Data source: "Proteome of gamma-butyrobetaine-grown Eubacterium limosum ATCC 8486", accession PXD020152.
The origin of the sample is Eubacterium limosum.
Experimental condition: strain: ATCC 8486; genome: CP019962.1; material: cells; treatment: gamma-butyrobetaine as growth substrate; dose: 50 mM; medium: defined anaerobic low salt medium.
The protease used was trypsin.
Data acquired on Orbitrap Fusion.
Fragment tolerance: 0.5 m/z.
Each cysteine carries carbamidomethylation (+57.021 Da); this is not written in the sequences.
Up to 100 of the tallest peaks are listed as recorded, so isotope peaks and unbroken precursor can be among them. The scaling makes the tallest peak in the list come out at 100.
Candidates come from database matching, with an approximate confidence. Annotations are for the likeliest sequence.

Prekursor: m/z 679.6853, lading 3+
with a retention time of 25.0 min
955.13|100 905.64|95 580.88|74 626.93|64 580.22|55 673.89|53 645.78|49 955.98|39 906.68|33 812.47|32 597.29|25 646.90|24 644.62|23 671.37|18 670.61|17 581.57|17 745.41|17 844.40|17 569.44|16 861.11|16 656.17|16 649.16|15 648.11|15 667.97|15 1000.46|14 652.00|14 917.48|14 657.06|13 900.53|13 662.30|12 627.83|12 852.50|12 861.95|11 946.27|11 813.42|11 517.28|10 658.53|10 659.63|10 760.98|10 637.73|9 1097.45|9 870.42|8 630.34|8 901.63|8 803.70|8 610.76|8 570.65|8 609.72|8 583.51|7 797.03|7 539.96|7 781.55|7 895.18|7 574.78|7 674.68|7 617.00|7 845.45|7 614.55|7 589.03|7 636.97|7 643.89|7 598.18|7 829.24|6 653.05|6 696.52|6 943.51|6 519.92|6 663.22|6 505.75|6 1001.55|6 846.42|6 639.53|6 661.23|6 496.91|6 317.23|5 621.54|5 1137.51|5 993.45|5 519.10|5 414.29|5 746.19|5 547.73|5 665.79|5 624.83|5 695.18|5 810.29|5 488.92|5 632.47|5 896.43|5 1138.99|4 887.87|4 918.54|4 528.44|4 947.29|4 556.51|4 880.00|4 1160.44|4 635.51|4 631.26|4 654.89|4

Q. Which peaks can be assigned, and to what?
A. y3 +LGK (317.23); y5 +AE (517.28); y7 +VE (745.41); y8 +V (844.40); y9 +V (943.51); y10 +G (1000.46); y11 +H (1137.51); y11 2+ (569.44); y12 2+ +D (626.93); y15 2+ +YAH (812.47); y16 2+ +D (870.42); y16 3+ (580.22); y17 2+ +A (905.64); y18 2+ +V (955.13); b4 (414.29); b8 (900.53); b10 2+ +HG (547.73); b11 2+ +V (597.29); b14 2+ +VVE (760.98); b17 2+ +AEL (917.48); b6-H2O (630.34); b12-H2O 2+ (637.73); b16 2+ or y16-H2O 2+ (861.11); precursor-H2O 3+ (673.89); y8 M+1 (845.45); b8 M+1 (901.63); y10 M+1 (1001.55)

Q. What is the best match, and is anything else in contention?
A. KVADYAHDHGVVVEAELGK
How sure: 99%